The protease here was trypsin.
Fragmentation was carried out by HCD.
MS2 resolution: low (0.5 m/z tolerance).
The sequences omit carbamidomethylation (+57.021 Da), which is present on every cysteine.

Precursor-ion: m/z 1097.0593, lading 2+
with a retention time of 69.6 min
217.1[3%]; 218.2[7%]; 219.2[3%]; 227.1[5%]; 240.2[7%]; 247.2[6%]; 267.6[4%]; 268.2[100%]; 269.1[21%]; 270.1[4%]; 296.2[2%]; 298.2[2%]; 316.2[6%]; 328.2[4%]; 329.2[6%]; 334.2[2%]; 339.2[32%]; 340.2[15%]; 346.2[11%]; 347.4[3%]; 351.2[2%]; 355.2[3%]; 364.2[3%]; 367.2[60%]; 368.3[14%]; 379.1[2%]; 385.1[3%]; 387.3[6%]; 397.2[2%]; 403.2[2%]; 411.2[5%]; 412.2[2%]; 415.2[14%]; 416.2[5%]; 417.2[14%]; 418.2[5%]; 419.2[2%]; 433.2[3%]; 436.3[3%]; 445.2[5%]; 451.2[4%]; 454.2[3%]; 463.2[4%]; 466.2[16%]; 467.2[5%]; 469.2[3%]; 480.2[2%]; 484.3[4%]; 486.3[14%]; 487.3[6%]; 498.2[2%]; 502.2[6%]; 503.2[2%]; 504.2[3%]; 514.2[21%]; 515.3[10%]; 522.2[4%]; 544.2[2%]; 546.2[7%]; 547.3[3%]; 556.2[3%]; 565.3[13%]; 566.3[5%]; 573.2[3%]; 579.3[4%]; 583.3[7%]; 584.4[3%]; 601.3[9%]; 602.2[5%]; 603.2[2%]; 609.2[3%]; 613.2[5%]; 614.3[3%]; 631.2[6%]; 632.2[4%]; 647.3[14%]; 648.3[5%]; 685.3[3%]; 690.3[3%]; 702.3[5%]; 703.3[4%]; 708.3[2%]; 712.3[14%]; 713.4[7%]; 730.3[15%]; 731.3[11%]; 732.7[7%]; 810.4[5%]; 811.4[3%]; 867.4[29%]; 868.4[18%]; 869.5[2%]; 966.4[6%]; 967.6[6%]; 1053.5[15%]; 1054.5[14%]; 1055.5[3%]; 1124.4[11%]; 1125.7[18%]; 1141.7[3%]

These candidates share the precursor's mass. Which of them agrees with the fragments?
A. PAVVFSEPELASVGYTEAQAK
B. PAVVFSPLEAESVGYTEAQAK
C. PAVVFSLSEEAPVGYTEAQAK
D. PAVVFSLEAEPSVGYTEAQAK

A fits best.

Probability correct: 0.99
Peak labels: y2 (218.2) | a3 (240.2) | b3 (268.2) | a4 (339.2) | y3 (346.2) | b4 (367.2) | b4 M+1 (368.3) | y4 (417.2) | y4 M+1 (418.2) | a5 (486.3) | b5 (514.2) | b5 M+1 (515.3) | y5 (546.2) | y5 M+1 (547.3) | a6 (573.2) | b6-H2O (583.3) | b6-H2O M+1 (584.4) | b6 (601.3) | y6 (647.3) | y6 M+1 (648.3) | a7 (702.3) | b7-H2O (712.3) | b7-H2O M+1 (713.4) | b7 (730.3) | y7 (810.4) | y7 M+1 (811.4) | y8 (867.4) | y8 M+1 (868.4) | y9 (966.4) | y10 (1053.5) | y11 (1124.4)